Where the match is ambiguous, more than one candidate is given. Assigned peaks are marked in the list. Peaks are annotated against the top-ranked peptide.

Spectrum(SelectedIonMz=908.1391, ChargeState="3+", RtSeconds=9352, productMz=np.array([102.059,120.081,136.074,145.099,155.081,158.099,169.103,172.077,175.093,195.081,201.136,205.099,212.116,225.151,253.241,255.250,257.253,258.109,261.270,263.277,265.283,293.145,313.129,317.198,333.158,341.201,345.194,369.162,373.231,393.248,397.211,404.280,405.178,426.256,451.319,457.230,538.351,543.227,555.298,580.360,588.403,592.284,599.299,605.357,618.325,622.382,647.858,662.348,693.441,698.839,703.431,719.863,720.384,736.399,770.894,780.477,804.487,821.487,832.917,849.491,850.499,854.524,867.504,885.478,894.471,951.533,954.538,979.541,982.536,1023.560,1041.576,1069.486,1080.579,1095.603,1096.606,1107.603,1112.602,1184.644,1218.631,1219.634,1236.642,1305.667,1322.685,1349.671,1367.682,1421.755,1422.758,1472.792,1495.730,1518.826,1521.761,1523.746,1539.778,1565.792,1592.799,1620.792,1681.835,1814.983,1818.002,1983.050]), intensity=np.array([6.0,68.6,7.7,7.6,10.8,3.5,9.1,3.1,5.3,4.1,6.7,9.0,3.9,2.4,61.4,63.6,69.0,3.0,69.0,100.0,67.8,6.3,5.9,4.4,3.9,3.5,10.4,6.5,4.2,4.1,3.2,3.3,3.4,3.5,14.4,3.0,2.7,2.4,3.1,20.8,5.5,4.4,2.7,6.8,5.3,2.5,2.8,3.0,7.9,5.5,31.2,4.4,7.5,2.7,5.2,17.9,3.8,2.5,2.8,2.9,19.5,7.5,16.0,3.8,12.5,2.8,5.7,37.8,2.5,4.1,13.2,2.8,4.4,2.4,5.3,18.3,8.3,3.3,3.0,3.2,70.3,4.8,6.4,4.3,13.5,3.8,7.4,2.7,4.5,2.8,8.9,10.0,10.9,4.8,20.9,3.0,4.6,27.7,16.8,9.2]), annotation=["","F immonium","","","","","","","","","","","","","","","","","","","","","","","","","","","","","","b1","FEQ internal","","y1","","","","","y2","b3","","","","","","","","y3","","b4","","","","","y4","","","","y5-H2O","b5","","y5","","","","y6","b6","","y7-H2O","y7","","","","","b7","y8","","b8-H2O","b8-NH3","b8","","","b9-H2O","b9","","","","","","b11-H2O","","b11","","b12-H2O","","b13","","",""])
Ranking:
* [TMTpro]-VALDFEQEMATAASSSSLEK[TMTpro] - very strong
Elemental formula: C105[13C]14H194N24[15N]4O41S | Bond coverage: 17 of 19 | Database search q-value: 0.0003 | Cleavage: one end was not made by the enzyme | Order taken from the database: A2-L3, A10-T11

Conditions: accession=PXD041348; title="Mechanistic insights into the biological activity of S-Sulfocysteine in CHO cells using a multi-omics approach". The sample under study is from Cricetulus griseus. Experimental condition: run type: fraction series; strain: CHO-K1 GS; material: cells; extract: tryptic peptides, high pH reversed-phase fraction; fraction: fraction 3. Protein cleavage by trypsin. The data come from timsTOF Pro.